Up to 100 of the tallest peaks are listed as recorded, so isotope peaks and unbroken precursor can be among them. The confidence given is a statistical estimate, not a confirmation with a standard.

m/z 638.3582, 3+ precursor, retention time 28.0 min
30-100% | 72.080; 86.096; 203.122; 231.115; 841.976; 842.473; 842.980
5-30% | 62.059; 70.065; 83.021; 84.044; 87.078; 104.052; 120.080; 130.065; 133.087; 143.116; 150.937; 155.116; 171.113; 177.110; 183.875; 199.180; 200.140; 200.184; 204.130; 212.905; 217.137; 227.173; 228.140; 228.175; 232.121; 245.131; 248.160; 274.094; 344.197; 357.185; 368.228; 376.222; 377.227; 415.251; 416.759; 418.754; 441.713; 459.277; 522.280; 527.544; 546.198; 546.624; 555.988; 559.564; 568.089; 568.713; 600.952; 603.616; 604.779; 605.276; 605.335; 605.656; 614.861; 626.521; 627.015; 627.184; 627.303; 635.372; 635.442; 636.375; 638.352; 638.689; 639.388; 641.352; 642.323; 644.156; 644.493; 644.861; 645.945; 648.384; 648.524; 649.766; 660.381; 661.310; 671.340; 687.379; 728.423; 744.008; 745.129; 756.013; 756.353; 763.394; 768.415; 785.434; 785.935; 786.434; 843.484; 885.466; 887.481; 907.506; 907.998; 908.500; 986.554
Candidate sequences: {"VMLNDLQLVLDDLQKR": 0.90}
Modifications: none
Calculated monoisotopic mass: 1912.0452 Da
Precursor error: +4.0 ppm
Intensity explained: 43%
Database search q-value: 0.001
Protein: Dynein axonemal heavy chain 6 (DNAH6, A0A9L0R6W5)
Residues: 839-854
Residues the ladder does not order: D5-L8, L10-R16
Labelled peaks: {"72.08": "Imm-V", "84.04": "Imm-Q-NH3", "86.10": "Imm-L/I", "104.05": "Imm-M", "203.12": "a2", "231.12": "b2", "232.12": "b2 iso1", "344.20": "b3", "605.34": "y15+++", "638.35": "precursor+++", "638.69": "precursor+++ iso1", "728.42": "y12++", "785.43": "y13++", "785.94": "y13++ iso1", "786.43": "y13++ iso2", "841.98": "y14++", "842.47": "y14++ iso1", "842.98": "y14++ iso2", "843.48": "y14++ iso3", "887.48": "y7", "907.51": "y15++", "986.55": "y8"}

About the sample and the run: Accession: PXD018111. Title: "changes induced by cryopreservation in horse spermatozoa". The sample analysed here came from Equus caballus. The study examines how cryopreservation changes the proteome of stallion spermatozoa. It uses a split-sample design: each ejaculate was divided into a fresh aliquot and a frozen-thawed aliquot. Samples were pooled per stallion before LC-MS/MS proteomics. Colloid-centrifuged sperm washed in PBS, lysed in urea/thiourea/C7Bz0 buffer, reduced with DTT, alkylated with IAA, trypsin digested; Agilent 1290 UHPLC on AdvanceBio Peptide Mapping column, Agilent 6550 Q-TOF, positive ESI, auto MS/MS. The sample: material: spermatozoa; method: UHPLC-Q-TOF MS/MS, positive mode. Proteolysis was carried out with trypsin. Dissociation method: CID.